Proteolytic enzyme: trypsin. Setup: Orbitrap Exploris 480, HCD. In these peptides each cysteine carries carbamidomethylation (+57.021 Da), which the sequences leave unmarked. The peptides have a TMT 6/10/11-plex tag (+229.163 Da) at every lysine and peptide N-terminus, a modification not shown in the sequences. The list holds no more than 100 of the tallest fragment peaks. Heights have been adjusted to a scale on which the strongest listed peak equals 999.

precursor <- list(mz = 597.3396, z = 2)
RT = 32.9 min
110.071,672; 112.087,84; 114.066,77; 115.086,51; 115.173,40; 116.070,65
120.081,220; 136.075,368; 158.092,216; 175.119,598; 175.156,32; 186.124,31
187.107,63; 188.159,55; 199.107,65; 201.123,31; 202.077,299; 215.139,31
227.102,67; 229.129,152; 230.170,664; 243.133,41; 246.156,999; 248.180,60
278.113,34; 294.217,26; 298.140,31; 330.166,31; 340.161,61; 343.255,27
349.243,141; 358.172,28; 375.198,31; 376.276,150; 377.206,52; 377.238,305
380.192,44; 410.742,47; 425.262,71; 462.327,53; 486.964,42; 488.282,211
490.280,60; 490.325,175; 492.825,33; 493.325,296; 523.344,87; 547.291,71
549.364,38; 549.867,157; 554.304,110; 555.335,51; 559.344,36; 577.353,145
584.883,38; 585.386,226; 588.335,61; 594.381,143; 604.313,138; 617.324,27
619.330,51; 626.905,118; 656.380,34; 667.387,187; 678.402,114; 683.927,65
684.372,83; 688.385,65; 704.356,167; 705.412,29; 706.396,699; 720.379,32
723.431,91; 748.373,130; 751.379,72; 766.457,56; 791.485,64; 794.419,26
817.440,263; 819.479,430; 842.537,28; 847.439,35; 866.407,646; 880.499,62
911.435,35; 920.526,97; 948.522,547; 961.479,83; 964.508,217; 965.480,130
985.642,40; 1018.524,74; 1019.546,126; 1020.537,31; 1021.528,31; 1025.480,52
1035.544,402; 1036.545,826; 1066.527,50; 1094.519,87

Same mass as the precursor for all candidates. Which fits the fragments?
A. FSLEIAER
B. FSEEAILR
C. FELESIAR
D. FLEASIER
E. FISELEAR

E, sequence FISELEAR.

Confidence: 99%
Assignments:
112.087	immonium R-NH3
120.081	immonium F
158.092	y1-NH3
175.119	y1
229.129	y2-NH3
230.170	intact tag
246.156	y2
330.166	ISE internal
349.243	a1
358.172	y3-NH3
375.198	y3
377.238	b1
462.327	a2
488.282	y4
490.325	b2
549.364	a3
559.344	b3-H2O
577.353	b3
588.335	p-H2O 2+
617.324	y5
678.402	a4
688.385	b4-H2O
704.356	y6
706.396	b4
791.485	a5
817.440	y7
819.479	b5
920.526	a6
948.522	b6